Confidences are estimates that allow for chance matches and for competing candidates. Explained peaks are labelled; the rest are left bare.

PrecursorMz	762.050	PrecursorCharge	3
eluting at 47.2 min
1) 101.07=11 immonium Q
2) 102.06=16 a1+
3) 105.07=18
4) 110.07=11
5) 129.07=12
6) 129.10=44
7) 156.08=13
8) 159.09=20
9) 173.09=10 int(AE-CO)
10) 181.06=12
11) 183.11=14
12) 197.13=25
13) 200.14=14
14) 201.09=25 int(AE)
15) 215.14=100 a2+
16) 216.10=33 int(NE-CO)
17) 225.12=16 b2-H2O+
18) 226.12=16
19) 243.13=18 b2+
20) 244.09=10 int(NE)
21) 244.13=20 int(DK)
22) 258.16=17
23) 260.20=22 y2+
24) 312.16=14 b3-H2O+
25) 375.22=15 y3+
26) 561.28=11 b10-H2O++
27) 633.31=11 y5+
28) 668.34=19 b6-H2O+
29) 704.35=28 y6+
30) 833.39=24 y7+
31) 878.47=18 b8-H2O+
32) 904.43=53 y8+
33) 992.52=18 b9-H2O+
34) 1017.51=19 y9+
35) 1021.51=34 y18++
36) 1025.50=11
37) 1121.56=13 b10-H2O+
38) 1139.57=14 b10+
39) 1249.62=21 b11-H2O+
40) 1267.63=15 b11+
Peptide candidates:
  ELSAERPLNEQIAEAEEDKI (high)
PTMs: none; Chemical formula: C96H158N26O38; Monoisotopic mass: 2283.1230 Da; Matched intensity: 73%; Backbone bonds with an ion: 9 of 19; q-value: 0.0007; Protein match: Secretogranin-3 (SCG3, Q8WXD2); Residues: 35-54; Specificity: one end was not made by the enzyme; Residues whose order the peaks leave open: E1-L2, S3-E10, K19-I20

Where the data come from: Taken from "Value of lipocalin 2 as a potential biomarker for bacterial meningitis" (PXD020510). Sample source (organism): Homo sapiens. Experimental condition: material: cerebrospinal fluid. The proteins were cleaved with trypsin. Tandem mass spectra were obtained on Q Exactive HF.